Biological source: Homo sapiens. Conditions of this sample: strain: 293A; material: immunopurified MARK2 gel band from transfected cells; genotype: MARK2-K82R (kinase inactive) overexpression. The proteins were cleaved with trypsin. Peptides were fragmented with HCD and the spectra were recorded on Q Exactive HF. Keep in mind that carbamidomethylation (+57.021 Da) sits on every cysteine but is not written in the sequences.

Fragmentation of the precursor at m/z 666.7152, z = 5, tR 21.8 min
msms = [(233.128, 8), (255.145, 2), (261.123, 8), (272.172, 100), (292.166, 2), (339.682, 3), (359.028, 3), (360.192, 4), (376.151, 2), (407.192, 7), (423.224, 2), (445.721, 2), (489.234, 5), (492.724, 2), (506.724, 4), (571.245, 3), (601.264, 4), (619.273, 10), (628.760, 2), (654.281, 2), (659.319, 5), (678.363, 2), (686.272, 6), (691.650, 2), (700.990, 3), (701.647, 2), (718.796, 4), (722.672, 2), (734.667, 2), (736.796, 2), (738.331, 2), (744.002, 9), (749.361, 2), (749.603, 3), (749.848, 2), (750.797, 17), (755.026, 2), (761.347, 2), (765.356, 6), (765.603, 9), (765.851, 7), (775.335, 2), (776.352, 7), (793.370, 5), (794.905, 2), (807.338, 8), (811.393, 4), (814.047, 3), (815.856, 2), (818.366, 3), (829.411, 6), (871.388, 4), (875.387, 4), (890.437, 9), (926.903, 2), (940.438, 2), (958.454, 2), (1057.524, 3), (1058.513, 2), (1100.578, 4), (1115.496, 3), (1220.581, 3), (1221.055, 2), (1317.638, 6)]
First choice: DRWM(+15.99)NVGHEDDELKPYVEPLPDYKDPR, confident, 98%
Mods: oxidation on M4; Formula: C147H217N39O48S; Theoretical neutral mass: 3328.5459 Da; Precursor mass error: -1.9 ppm; Share of listed intensity explained: 71%; Cleavages seen: 15 of 26; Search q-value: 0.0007
Matched peaks:
ion	m/z
y2	272.172
y5	678.363
y5++	339.682
y7	890.437
y7++	445.721
y9	1100.578
y13++	794.905
b6	818.366
b7	875.387
b8++	506.724
b9++	571.245
b10++	628.760
b11++	686.272
b12++	750.797
b13++	807.338
b14++	871.388
b17+++	700.990
b18++	1115.496
b18+++	744.002
b19+++	776.352
b20++	1220.581
b20+++	814.047
y2-NH3	255.145
internal PY-CO	233.128
internal PY	261.123
internal YK	292.166
internal PYV	360.192
internal PDY	376.151
internal DYK	407.192
internal PLPD	423.224
internal PYVE	489.234
internal PDYKD	619.273